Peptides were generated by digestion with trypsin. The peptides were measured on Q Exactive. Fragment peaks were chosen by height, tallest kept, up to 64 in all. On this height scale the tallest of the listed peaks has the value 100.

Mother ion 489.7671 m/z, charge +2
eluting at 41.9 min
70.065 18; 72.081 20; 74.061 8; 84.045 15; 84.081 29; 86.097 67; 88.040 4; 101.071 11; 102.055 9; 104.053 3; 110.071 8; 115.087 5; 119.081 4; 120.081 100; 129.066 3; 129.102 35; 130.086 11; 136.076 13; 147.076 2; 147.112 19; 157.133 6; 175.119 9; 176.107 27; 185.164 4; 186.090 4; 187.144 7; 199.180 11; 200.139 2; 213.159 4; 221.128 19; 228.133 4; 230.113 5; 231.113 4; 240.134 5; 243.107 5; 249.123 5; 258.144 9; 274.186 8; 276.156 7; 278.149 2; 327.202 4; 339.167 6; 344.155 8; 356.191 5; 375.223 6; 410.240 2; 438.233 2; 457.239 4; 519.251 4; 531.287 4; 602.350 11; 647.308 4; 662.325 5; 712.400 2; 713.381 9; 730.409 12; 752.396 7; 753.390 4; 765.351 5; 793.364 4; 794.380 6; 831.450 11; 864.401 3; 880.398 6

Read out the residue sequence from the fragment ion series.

At charge 2+, a precursor m/z of 489.7671 gives a neutral mass of 977.520 Da.

y ions, from the C-terminus, starting at water plus a proton (19.018):
y1 147.112: +128.094 = K
y2 276.156: +129.044 = E
y3 375.223: +99.067 = V
y5 602.350: +227.127 = maybe A + R, or L/I + N, or Q + V; order not shown
y6 730.409: +128.059 = Q
y7 831.450: +101.041 = T
Difference between MH+ and the last y ion: 147.08 = F

Combined: FTQ<227.127>VEK. These steps give only the mass of each gap.

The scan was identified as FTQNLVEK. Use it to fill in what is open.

The gap of 227.127 is NL, calculated 227.127.
The peptide's calculated mass is 977.518 Da.

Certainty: 99%
Annotation:
Imm-V: 72.081
Imm-T: 74.061
Imm-E-18: 84.045
Imm-K-17: 84.081
Imm-L/I: 86.097
Imm-Q: 101.071
Imm-E: 102.055
Imm-F: 120.081
y1-18: 129.102
y1-17: 130.086
y1: 147.112
LV-28 internal: 185.164
NL-28 internal: 200.139
LV internal: 213.159
a2: 221.128
NL internal: 228.133
TQ internal: 230.113
b2-18: 231.113
QN internal: 243.107
b2: 249.123
y2-18: 258.144
y2: 276.156
NLV internal: 327.202
TQN internal: 344.155
QNL internal: 356.191
y3: 375.223
TQNL internal: 457.239
y5: 602.350
y6-18: 712.400
y6-17: 713.381
y6: 730.409
y7: 831.450